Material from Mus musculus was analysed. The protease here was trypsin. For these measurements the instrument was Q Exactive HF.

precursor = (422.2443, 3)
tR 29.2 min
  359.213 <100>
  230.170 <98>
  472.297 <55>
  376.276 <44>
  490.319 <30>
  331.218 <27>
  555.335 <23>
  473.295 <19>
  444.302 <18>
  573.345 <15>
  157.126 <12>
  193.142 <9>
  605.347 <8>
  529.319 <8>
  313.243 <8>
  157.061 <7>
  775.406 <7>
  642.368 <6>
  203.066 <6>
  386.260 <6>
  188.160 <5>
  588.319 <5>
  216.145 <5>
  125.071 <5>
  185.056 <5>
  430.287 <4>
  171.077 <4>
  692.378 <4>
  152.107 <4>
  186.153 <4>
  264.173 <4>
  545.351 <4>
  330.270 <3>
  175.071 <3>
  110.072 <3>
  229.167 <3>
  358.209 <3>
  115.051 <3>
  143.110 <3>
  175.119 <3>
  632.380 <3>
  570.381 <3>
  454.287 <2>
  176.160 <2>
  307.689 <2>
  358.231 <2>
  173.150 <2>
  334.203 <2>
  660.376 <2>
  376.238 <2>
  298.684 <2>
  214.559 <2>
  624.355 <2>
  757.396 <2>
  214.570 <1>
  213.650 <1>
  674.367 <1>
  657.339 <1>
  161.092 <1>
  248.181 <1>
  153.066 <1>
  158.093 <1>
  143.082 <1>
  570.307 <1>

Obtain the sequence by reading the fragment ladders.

With m/z 422.2443 and charge 3+, the precursor has a neutral mass of 1263.711 Da.

y-ion ladder, read starting at the C-terminus, from H2O plus a proton (19.018):
y1 376.276: +357.258 = K(+229.16)
y2 490.319: +114.043 = N
y3 605.347: +115.028 = D
y4 692.378: +87.031 = S
How far from the last y ion to MH+? 572.34 = a gap, not read here

b ladder from the N-terminus, baseline proton = 1.007:
b1 359.213: +358.206 = E with the terminal +229.16
b2 472.297: +113.084 = L/I
b3 573.345: +101.048 = T
b4 660.376: +87.031 = S
b5 775.406: +115.030 = D
MH+ minus water minus the last b ion: 471.30 = a gap that fits K(+229.16) + N (order open)

(tmt)-ELTSDNK(tmt) is the matched peptide, and its calculated mass is 1263.708 Da. Note that the steps do not separate L from I.

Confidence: 99%
Annotated peaks: y1 +K(tmt) = 376.276 | y2 +N = 490.319 | y3 +D = 605.347 | y4 +S = 692.378 | b1 +(tmt)-E = 359.213 | b2 +L = 472.297 | b3 +T = 573.345 | b4 +S = 660.376 | b5 +D = 775.406 | y2-NH3 = 473.295 | y3-NH3 = 588.319 | y4-H2O = 674.367 | b2-H2O = 454.287 | b3-H2O = 555.335 | b4-H2O = 642.368 | b5-H2O = 757.396 | a1 = 331.218 | a2 = 444.302 | a3 = 545.351 | a4 = 632.380 | SD-CO internal = 175.071 | SD-H2O internal = 185.056 | SD internal = 203.066 | cleaved tag = 230.170